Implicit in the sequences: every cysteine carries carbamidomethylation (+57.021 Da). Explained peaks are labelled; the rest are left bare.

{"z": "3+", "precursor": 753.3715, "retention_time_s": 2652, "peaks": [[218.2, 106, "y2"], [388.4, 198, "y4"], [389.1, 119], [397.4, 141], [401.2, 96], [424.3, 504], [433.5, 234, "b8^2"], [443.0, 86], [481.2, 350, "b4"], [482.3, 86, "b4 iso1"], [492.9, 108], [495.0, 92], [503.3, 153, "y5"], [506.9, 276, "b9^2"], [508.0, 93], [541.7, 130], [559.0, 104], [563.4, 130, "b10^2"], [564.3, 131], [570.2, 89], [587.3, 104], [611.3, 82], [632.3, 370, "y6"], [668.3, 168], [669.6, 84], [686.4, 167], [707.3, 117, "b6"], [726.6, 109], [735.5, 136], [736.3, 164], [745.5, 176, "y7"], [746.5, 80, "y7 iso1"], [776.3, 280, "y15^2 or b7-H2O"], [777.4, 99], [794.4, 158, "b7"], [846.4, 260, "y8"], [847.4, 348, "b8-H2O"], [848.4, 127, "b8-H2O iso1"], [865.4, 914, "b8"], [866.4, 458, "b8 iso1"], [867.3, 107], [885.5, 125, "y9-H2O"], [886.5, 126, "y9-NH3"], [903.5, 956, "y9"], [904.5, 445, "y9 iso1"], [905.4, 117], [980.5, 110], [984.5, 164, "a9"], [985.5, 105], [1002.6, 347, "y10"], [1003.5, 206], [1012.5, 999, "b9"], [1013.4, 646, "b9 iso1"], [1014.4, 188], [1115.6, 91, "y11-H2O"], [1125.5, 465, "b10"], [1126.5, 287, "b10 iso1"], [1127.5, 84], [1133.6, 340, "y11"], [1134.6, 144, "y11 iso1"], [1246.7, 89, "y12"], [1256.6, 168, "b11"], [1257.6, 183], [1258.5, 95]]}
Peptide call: HDDLPESAFLMVGTIEDAVAK, 99%
Mods: none; Calculated monoisotopic mass: 2257.0936 Da; Intensity explained: 72%; Neutral mass: 2257.093 Da; Order not fixed by the main ion series: H1-L4, P5-E6, A18-V19, A20-K21

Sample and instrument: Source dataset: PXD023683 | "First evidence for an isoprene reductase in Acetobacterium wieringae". Sample details: organism: enrichment culture (Acetobacterium wieringae and Comamonas sp.); material: cells; medium: H2/bicarbonate minimal medium; treatment: isoprene; time: 10 days. Protein digestion was performed with trypsin. These are HCD spectra acquired on Orbitrap Fusion Lumos. MS2 resolution: low (0.5 m/z tolerance).